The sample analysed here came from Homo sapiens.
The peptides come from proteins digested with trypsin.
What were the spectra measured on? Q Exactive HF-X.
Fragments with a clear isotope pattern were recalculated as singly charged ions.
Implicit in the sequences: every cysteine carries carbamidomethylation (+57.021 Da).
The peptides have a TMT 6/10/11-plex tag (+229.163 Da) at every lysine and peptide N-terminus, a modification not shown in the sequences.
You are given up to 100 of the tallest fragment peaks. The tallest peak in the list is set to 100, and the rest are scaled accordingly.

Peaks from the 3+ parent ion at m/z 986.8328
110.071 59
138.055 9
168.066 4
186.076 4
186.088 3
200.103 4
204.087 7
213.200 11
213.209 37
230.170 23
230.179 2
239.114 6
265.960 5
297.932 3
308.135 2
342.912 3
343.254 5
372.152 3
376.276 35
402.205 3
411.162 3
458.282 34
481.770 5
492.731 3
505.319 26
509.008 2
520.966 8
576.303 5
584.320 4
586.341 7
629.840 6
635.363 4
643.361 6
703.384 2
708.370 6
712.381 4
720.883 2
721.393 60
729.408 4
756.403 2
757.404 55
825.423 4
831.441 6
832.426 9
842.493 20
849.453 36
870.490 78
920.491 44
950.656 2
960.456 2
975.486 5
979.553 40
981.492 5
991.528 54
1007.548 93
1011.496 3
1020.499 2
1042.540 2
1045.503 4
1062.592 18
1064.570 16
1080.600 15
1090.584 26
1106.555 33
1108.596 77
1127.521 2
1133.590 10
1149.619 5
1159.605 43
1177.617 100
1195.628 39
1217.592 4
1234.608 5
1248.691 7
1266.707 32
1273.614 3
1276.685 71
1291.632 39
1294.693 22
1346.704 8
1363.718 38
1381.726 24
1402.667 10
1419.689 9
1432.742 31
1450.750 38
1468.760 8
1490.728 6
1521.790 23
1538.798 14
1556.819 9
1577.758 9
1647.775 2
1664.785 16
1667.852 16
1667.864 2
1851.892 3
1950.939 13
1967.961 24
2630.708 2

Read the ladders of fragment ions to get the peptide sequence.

The precursor appears at m/z 986.8328 with charge 3+; its neutral mass is 2957.477 Da.

y ions in order from the C-terminus, measured from water plus a proton (19.018):
y1 376.276: +357.258 = K(+229.16)
y2 505.319: +129.043 = E
y4 721.393: +216.074 = possibly D + T, or E + S (order not shown)
y5 849.453: +128.060 = Q
y6 920.491: +71.038 = A
y7 991.528: +71.037 = A
y8 1106.555: +115.027 = D
y9 1234.608: +128.053 = Q
y10 1291.632: +57.024 = G
y11 1419.689: +128.057 = Q
y12 1490.728: +71.039 = A
y13 1577.758: +87.030 = S
y14 1664.785: +87.027 = S
What is left from the last y ion to MH+: 1293.70 = an unassigned stretch

Take a proton (1.007) as the start and read the b series from the N-terminus:
b1 343.254: +342.247 = L/I with the terminal +229.16
b2 458.282: +115.028 = D
b3 586.341: +128.059 = Q
b4 643.361: +57.020 = G
b5 757.404: +114.043 = N
b6 870.490: +113.086 = L/I
b7 1007.548: +137.058 = H
b8 1108.596: +101.048 = T
b9 1195.628: +87.032 = S
b10 1294.693: +99.065 = V
b11 1381.726: +87.033 = S
b12 1468.760: +87.034 = S
b14 1667.852: +199.092 = possibly A + Q (order not shown)
b ion 1967.961: +300.109 = possibly H + Y, or N + W (order not shown)

That gives LDQGNLHTSVSSAQGQDAAQ(216.074 Da)EK; these steps do not settle the rest. L is written for L/I.

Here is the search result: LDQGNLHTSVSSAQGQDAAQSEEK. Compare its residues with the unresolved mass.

SE weighs 216.075, for the gap of 216.074.
Its calculated mass is 2957.473 Da, and the precursor gives 2957.477.

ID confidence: 99%
Marked peaks:
mz,ion
110.071,immonium H
186.088,internal-QG
200.103,internal-AQ
230.170,cleaved tag
239.114,internal-HT
343.254,b1
372.152,internal-GQDA
376.276,y1
458.282,b2
505.319,y2
586.341,b3
643.361,b4
703.384,y4-18
721.393,y4
729.408,a5
757.404,b5
825.423,b14-18^2+
831.441,y5-18
832.426,y5-17
842.493,a6
849.453,y5
870.490,b6
920.491,y6
975.486,b17-18^2+
979.553,a7
991.528,y7
1007.548,b7
1011.496,b18-17^2+
1080.600,a8
1090.584,b8-18
1106.555,y8
1108.596,b8
1177.617,b9-18
1195.628,b9
1217.592,y9-17
1234.608,y9
1266.707,a10
1273.614,y10-18
1276.685,b10-18
1291.632,y10
1294.693,b10
1363.718,b11-18
1381.726,b11
1402.667,y11-17
1419.689,y11
1450.750,b12-18
1468.760,b12
1490.728,y12
1521.790,b13-18
1577.758,y13
1647.775,y14-17
1664.785,y14
1667.852,b14
1950.939,b17-17
1967.961,b17